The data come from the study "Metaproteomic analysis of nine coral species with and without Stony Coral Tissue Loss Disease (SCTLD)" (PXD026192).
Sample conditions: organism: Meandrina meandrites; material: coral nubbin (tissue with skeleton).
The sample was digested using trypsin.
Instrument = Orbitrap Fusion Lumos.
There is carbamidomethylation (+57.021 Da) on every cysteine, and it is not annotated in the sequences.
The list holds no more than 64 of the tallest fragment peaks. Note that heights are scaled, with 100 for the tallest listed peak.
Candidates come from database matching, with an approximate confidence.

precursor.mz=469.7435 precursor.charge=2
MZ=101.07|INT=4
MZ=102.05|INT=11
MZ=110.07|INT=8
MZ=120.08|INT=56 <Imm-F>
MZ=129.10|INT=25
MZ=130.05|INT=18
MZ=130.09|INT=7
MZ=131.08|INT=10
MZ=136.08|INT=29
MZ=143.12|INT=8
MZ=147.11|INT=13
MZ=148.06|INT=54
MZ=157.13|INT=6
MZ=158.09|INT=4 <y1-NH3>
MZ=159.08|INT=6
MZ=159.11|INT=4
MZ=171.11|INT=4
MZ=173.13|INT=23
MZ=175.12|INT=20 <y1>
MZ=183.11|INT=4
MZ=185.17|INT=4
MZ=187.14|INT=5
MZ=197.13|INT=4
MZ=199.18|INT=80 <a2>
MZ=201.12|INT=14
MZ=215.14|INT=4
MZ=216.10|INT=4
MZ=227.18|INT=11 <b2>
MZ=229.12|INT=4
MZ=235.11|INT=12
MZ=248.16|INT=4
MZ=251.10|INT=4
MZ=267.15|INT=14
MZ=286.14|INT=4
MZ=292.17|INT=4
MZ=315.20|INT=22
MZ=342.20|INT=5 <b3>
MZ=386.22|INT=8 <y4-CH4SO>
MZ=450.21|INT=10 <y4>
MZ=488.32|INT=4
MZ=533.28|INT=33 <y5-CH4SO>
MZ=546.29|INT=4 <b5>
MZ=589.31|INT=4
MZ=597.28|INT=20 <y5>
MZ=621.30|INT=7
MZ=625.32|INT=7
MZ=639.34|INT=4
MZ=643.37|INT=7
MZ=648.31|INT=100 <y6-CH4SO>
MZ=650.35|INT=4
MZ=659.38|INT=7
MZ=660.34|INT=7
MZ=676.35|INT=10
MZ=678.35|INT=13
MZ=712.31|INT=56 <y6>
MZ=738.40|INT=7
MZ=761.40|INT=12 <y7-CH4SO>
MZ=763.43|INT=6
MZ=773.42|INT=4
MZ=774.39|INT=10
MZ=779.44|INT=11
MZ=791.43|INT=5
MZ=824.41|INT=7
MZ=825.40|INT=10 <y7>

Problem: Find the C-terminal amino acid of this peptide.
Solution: Arginine (R).

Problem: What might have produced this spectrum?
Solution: LIDFGM(+15.99)AR [confident, 99%]

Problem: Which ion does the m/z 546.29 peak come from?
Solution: The annotation at m/z 546.29 is b5, which stands for the first 5 residues (LIDFG), charge 1+.

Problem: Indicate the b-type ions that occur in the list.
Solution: b2, b3 and b5.

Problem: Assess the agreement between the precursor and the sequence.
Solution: Calculation gives m/z 469.7418, hence an error of +3.5 ppm.